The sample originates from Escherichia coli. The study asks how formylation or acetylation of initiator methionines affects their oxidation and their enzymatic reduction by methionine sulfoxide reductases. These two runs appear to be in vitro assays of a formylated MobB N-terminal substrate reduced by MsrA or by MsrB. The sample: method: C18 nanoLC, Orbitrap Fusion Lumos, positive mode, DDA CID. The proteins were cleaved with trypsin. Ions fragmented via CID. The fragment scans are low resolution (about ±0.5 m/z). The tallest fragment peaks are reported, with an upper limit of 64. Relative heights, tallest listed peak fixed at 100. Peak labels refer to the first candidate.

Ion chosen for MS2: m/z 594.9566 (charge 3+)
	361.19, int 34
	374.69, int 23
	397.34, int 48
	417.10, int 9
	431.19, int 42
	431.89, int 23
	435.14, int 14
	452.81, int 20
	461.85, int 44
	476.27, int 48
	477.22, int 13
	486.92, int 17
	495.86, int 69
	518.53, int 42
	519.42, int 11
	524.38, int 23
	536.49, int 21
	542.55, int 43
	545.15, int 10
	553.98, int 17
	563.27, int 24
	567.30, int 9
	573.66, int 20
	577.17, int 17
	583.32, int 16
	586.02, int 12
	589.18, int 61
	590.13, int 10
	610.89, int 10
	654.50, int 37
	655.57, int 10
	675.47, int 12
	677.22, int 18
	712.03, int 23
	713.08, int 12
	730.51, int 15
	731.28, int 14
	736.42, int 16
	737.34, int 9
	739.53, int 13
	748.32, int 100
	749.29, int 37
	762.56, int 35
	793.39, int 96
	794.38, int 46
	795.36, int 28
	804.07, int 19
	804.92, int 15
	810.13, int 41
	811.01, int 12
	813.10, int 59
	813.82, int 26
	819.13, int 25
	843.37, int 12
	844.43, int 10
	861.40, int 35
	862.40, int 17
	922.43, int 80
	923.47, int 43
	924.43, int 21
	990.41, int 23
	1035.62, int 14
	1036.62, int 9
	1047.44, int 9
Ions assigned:
361.19	y3
397.34	y7^2+
431.19	b8^2+
435.14	b4
461.85	y8^2+
476.27	y4
477.22	y4 13C
495.86	b9^2+
518.53	y9^2+
524.38	b10^2+
553.98	y10^2+
563.27	b5
610.89	y11^2+
654.50	b12^2+
677.22	b6
712.03	b13^2+
736.42	y6
737.34	y6 13C
739.53	y13^2+
748.32	b7
749.29	b7 13C
762.56	b14^2+
793.39	y7
794.38	y7 13C
813.10	y14^2+
819.13	b15^2+
843.37	b8-H2O
861.40	b8
862.40	b8 13C
922.43	y8
923.47	y8 13C
990.41	b9
1035.62	y9
1036.62	y9 13C
1047.44	b10
Best candidate: SAFEQNALEGM[+15.9949]LDTLK
Posterior probability: 99%
Elemental formula: C76H123N19O28S
Theoretical neutral mass: 1781.8506 Da
Error: -1.5 ppm
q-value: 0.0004
Taxon: Escherichia coli